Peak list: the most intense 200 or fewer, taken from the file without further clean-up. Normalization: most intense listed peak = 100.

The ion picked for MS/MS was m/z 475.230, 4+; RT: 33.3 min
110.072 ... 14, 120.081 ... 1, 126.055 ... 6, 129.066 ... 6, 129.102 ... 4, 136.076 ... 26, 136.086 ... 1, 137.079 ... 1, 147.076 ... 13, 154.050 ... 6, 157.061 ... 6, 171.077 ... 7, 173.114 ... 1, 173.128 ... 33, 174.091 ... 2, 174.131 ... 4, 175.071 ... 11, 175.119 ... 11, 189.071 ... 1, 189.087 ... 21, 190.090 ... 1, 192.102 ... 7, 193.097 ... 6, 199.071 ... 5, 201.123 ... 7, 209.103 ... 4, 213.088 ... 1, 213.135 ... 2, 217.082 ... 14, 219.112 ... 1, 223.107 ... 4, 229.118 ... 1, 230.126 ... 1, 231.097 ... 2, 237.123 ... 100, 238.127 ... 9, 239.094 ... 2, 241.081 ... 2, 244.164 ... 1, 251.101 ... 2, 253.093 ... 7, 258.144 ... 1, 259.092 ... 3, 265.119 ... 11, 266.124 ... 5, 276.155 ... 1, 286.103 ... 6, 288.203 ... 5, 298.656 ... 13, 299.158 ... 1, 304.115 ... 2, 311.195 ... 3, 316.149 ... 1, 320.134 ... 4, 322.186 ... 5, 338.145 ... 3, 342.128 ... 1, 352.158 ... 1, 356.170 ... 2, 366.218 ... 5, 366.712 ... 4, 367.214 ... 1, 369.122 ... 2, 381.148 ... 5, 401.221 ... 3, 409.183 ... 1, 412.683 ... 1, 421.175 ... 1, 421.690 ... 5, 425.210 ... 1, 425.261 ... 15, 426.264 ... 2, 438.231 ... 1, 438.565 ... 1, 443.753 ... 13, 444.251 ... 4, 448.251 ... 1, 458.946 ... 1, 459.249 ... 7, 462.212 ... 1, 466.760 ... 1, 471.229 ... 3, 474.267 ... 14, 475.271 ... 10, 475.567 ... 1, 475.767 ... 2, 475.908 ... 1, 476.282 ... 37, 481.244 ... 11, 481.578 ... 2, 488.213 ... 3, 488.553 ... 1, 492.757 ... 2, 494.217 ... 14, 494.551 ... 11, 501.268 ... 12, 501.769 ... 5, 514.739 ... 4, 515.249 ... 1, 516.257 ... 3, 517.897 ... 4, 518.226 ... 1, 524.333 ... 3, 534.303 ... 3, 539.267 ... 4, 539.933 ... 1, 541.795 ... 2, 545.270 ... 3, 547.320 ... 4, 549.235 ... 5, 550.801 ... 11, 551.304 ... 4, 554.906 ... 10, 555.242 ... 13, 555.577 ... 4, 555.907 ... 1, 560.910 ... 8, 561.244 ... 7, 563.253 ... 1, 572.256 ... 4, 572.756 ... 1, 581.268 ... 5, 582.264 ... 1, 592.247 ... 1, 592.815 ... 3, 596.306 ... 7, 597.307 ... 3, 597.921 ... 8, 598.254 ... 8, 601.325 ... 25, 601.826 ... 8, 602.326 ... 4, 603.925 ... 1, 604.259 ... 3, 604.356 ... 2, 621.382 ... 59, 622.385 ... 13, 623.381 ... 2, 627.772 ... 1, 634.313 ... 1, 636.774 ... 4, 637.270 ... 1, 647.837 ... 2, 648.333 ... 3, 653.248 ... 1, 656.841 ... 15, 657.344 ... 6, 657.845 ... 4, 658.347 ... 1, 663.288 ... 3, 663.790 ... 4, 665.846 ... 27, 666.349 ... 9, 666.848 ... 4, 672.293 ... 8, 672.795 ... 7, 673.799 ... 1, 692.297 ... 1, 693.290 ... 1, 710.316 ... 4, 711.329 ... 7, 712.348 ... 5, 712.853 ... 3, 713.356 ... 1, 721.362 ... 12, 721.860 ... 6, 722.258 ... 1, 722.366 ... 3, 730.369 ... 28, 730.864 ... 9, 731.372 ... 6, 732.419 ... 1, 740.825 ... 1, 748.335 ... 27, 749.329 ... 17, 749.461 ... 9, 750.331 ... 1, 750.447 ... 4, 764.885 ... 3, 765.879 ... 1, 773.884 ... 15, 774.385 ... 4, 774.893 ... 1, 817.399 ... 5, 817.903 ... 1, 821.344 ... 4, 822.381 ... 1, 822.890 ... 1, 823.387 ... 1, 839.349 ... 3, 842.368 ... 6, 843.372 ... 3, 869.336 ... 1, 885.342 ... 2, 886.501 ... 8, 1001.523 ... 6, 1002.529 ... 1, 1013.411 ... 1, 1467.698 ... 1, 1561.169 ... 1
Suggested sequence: TYSSEETVDHQPVHLR (99%)
PTMs: none
Calculated mass: 1896.8966 Da
Matched intensity: 58%
From protein: Ras-like protein family member 12 (RASL12, Q9NYN1)
Position in protein: 56-71
Precursor neutral mass: 1896.891 Da
Residues whose order the peaks leave open: T1-Y2, H10-Q11
Labelled peaks:
175.119 y1
288.203 y2
425.261 y3
213.135 y3²⁺
524.333 y4
621.382 y5
311.195 y5²⁺
886.501 y7
443.753 y7²⁺
1001.523 y8
501.268 y8²⁺
550.801 y9²⁺
601.325 y10²⁺
401.221 y10³⁺
665.846 y11²⁺
730.369 y12²⁺
773.884 y13²⁺
516.257 y13³⁺
817.399 y14²⁺
545.270 y14³⁺
265.119 b2
604.356 y5-NH3
732.419 y6-NH3
366.712 y6-NH3²⁺
492.757 y8-NH3²⁺
541.795 y9-H2O²⁺
592.815 y10-NH3²⁺
656.841 y11-H2O²⁺
721.362 y12-H2O²⁺
764.885 y13-H2O²⁺
421.175 b4-H2O
237.123 a2
147.076 internal SS-CO
157.061 internal SS-H2O
173.128 internal TV-CO
175.071 internal SS
189.087 internal SE-CO
199.071 internal SE-H2O
201.123 internal TV
213.088 internal ET-H2O
217.082 internal SE
223.107 internal YS-CO
231.097 internal ET
241.081 internal EE-H2O
251.101 internal YS
253.093 internal DH
259.092 internal EE
266.124 internal HQ
286.103 internal SSE-H2O
304.115 internal SSE
316.149 internal TVD
381.148 internal DHQ
110.072 imm. H
136.076 imm. Y
137.079 imm. Y+i
174.131 internal TV-CO+i
190.090 internal SE-CO+i
238.127 a2+i
367.214 y6-NH3²⁺+i
426.264 y3+i
444.251 y7²⁺+i
501.769 y8²⁺+i
551.304 y9²⁺+i
601.826 y10²⁺+i
602.326 y10²⁺+2i
622.385 y5+i
657.344 y11-H2O²⁺+i
657.845 y11-H2O²⁺+2i
658.347 y11-H2O²⁺+3i
666.349 y11²⁺+i
666.848 y11²⁺+2i
721.860 y12-H2O²⁺+i
722.366 y12-H2O²⁺+2i
774.385 y13²⁺+i
774.893 y13²⁺+2i
817.903 y14²⁺+i
1002.529 y8+i

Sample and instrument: Source organism: Homo sapiens. Fragmentation | HCD.